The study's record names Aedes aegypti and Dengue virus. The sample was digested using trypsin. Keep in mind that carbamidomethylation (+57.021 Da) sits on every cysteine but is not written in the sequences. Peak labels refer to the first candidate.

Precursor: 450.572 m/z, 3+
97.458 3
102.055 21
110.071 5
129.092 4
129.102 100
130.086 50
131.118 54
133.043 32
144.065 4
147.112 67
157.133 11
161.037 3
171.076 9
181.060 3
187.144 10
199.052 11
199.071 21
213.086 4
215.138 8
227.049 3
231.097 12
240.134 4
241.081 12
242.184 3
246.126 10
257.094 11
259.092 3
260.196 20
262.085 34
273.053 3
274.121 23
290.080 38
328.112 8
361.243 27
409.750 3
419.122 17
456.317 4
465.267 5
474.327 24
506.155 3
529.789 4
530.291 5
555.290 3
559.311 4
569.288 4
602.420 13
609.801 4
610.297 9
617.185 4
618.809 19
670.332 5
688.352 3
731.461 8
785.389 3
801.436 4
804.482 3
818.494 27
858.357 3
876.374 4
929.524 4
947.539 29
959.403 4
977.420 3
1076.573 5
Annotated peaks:
y1 +K: 147.112
y2 +L: 260.196
y3 +T: 361.243
y4 +L: 474.327
y5 +K: 602.420
y6 +E: 731.461
y7 +S: 818.494
y7++: 409.750
y8 +E: 947.539
y9 +E: 1076.573
y10++ +C: 618.809
b2 +LC: 274.121
b7: 876.374
y1-H2O: 129.102
y1-NH3: 130.086
y2-H2O: 242.184
y4-H2O: 456.317
y8-H2O: 929.524
y8-H2O++: 465.267
y9-H2O++: 529.789
y10-H2O++: 609.801
y10-NH3++: 610.297
b7-H2O: 858.357
a2: 246.126
int(LT-CO): 187.144
int(LT): 215.138
int(EE-CO): 231.097
int(EE-H2O): 241.081
int(EE): 259.092
int(CE-CO): 262.085
int(CE): 290.080
int(CEE): 419.122
int(CEES): 506.155
imm. E: 102.055
imm. C(cam): 133.043
y9-H2O++ M+1: 530.291
Top hit: LCEESEKLTLK (very high)
Chemical formula: C57H100N14O21S
Explained intensity: 77%
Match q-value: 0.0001
From protein: Uncharacterized protein (110675609, A0A6I8U0E2)
Residues: 163-173